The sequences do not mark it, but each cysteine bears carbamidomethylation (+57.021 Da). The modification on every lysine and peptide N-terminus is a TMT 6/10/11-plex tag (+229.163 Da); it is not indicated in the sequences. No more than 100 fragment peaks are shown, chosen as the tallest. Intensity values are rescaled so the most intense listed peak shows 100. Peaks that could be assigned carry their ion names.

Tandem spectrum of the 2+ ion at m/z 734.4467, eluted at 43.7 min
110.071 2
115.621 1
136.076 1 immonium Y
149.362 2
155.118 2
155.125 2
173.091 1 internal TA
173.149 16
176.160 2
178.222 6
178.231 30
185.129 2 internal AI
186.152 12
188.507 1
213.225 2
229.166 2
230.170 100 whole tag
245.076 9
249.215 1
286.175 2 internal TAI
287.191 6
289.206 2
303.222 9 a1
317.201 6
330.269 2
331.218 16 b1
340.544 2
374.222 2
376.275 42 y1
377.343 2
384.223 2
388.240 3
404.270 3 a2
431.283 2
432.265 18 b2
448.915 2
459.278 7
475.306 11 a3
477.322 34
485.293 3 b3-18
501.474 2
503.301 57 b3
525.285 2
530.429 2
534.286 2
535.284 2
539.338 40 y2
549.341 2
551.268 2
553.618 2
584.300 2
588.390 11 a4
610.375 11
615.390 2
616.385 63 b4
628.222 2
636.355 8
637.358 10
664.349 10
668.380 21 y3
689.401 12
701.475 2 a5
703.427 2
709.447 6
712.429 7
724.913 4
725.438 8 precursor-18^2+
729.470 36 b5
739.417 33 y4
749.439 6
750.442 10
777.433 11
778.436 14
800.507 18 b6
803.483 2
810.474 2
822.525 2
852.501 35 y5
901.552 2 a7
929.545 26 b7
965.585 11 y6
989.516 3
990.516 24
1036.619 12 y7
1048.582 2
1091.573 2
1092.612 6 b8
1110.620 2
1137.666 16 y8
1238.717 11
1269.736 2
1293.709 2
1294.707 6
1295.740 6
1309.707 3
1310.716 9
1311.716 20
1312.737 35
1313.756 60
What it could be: {"TTAIIAEYK": 0.99}
PTMs: only the fixed ones
Formula: C62[13C]8H116N12[15N]2O19
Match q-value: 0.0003
Protein match: RAB GTPase activating protein 1-like (Rabgap1l, A0A8I6AXS5)
Location: 902-910
Species: Rattus norvegicus
Neutral mass: 1466.879 Da
Residues the ladder does not order: none

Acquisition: The sample was sourced from Rattus norvegicus. Proteins were proteolysed with trypsin. Instrument and fragmentation method: Q Exactive, HCD.